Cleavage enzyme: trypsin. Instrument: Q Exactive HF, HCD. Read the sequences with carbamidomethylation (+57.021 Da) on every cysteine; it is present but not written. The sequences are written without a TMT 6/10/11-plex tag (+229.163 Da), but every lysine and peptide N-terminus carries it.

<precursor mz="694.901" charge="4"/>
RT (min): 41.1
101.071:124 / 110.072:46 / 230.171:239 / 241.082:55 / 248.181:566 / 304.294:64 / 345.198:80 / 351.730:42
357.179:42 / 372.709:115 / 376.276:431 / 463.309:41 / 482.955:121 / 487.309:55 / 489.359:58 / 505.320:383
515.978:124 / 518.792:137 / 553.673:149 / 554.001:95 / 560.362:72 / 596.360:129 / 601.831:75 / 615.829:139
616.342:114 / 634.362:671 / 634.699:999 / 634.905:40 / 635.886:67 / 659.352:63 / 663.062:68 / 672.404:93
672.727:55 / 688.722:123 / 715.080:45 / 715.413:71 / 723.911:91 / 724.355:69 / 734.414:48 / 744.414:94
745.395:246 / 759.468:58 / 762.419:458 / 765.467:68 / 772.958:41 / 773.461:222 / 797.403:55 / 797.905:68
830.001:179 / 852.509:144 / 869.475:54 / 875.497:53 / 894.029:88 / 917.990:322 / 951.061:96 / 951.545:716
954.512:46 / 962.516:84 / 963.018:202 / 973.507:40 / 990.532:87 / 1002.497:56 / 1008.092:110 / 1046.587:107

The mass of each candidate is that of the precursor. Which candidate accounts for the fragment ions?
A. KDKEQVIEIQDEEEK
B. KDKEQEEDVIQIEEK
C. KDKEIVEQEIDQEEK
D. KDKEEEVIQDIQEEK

Candidate D: KDKEEEVIQDIQEEK.

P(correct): 99%
Ion assignments: {"Imm-Q": 101.071, "tag ion": 230.171, "b2^2+": 351.730, "int. IQD": 357.179, "y4-H2O^2+": 372.709, "y1": 376.276, "b6^3+": 482.955, "y2-H2O": 487.309, "y2": 505.320, "b7^3+": 515.978, "b8^3+": 553.673, "b9^3+": 596.360, "y8^2+": 616.342, "y3": 634.362, "b10^3+": 634.699, "b11^3+": 672.404, "b12^3+": 715.080, "b6-NH3^2+": 715.413, "y4-H2O": 744.414, "y4-NH3": 745.395, "y4": 762.419, "b7^2+": 773.461, "b8^2+": 830.001, "y5": 875.497, "b9^2+": 894.029, "b10^2+": 951.545, "y6-NH3": 973.507, "y6": 990.532, "b11^2+": 1008.092}